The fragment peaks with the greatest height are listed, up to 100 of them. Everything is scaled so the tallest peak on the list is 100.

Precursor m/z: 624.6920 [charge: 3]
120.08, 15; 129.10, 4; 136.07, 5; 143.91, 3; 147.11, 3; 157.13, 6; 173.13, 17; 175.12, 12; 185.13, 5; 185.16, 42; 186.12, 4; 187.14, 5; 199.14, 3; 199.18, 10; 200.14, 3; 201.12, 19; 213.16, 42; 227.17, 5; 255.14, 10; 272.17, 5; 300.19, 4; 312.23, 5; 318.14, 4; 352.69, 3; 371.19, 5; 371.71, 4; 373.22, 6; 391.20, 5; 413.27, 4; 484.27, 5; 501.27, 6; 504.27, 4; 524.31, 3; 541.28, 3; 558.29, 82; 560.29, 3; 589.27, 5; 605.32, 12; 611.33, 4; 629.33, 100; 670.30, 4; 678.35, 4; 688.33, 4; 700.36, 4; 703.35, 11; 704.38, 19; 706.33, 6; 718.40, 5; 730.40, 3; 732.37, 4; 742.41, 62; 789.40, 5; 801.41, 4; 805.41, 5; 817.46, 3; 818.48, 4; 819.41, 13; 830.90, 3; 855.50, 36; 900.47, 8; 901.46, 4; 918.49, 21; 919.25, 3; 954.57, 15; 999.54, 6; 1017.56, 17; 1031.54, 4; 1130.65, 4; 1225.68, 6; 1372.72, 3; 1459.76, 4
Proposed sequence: IVVTSFN[+0.9840]GVVLLAGQTPR, high, 98%
Chemical formula: C85H142N22O25
Error: +1.3 ppm
Intensity explained: 79%
Cleavages seen: 14 of 17
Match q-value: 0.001
Measured neutral mass: 1871.054 Da
Labelled peaks: 629.33 [y6], 558.29 [y5], 742.41 [y7], 185.16 [a2], 213.16 [b2], 855.50 [y8], 918.49 [b9], 201.12 [internal-VT], 173.13 [internal-VT-CO], 1017.56 [b10], 954.57 [y9], 120.08 [Imm-F], 819.41 [b8], 175.12 [y1], 199.18 [internal-LL-CO], 255.14 [y2-NH3], 900.47 [b9-H2O], 157.13 [internal-LA-CO], 999.54 [b10-H2O], 501.27 [y4], 373.22 [y3], 1225.68 [y12], 312.23 [b3], 272.17 [y2], 227.17 [internal-LL], 185.13 [internal-LA], 371.19 [internal-N[+0.9840]GVV], 1130.65 [b11], 371.71 [y7 2+], 413.27 [b4], 1459.76 [y14], 901.46 [b9-NH3], 801.41 [b8-H2O], 611.33 [y6-H2O], 300.19 [internal-VVT], 541.28 [y5-NH3], 199.14 [internal-VV], 730.40 [y14 2+]

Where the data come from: The enzyme used for digestion was trypsin. MS instrument: Orbitrap Exploris 480 | fragmentation: HCD.